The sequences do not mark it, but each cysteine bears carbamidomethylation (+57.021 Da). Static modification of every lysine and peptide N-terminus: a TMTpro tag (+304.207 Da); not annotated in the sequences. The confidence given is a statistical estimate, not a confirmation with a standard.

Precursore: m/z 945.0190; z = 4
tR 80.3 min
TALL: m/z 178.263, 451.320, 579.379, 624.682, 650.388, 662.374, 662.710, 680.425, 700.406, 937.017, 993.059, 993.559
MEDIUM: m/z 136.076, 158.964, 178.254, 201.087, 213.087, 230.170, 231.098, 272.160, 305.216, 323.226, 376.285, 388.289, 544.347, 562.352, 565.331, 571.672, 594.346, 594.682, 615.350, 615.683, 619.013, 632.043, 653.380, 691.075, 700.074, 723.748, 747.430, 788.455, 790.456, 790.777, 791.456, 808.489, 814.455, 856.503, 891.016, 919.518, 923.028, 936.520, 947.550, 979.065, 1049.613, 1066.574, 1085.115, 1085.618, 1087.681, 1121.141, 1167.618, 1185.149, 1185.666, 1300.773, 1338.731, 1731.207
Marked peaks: AE internal = 201.087; PD internal = 213.087; TE internal = 231.098; GLT internal = 272.160; whole tag = 305.216; a1+ = 376.285; y1+ = 451.320; b4++ = 544.347; y2-NH3+ = 562.352; y2+ = 579.379; b11+++ = 624.682; b6++ = 650.388; b12+++ = 662.374; b12+++ 13C = 662.710; y3+ = 680.425; b13+++ = 700.074; b14+++ = 723.748; b15+++ = 747.430; y4-NH3+ = 791.456; y4+ = 808.489; b10++ = 856.503; y5-H2O+ = 919.518; b11++ = 936.520; b12++ = 993.059; b12++ 13C = 993.559; b13++ = 1049.613; y6+ = 1066.574; b14++ = 1085.115; b14++ 13C = 1085.618; b4+ = 1087.681; y7+ = 1167.618; b16++ = 1185.149
Candidate: VNKHPDPTTLCLIAAEAGLTEEQTQK (0.90)
Molecular formula: C146[13C]21H277N37[15N]6O52S; Monoisotopic mass: 3776.0600 Da; Matched intensity: 63%; Bonds covered: 15 of 25; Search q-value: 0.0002; Observed mass: 3776.047 Da

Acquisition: Species: Mus musculus. Sample conditions: material: heart. Proteins were subjected to digestion with trypsin. The fragmentation method was HCD, and the measurements were made on Orbitrap Fusion Lumos.